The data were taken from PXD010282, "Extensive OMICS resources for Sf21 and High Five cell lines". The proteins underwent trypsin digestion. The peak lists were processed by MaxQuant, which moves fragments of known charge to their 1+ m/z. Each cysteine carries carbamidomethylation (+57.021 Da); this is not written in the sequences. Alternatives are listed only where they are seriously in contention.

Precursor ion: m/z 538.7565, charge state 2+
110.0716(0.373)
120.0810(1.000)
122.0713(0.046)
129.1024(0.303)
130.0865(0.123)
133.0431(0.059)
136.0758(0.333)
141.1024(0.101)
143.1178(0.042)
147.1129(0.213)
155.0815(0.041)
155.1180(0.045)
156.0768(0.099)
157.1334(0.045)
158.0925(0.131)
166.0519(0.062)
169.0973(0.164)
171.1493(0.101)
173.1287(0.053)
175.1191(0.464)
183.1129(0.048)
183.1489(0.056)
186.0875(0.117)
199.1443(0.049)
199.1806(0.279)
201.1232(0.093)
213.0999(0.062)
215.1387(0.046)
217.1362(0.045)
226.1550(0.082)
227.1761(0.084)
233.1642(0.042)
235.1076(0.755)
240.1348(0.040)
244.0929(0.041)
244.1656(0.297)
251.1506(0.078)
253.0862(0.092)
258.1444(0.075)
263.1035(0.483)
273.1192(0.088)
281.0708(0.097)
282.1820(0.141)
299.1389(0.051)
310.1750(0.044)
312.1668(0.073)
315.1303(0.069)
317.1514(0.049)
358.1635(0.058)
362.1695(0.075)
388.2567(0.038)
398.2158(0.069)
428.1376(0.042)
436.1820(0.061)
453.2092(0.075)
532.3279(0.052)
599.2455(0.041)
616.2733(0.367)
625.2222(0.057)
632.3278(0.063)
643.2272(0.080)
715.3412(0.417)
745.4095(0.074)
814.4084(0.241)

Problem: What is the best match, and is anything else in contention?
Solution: DFVVYYDR (99%)

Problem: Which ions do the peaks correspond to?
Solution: 120.0810 imm(F), 136.0758 imm(Y), 158.0925 y1-NH3, 171.1493 VV-CO internal, 175.1191 y1, 199.1443 VV internal, 235.1076 a2, 263.1035 b2, 273.1192 y2-NH3, 362.1695 b3, 436.1820 y3-NH3, 453.2092 y3, 599.2455 y4-NH3, 616.2733 y4, 715.3412 y5, 814.4084 y6

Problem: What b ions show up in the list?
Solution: b2 and b3.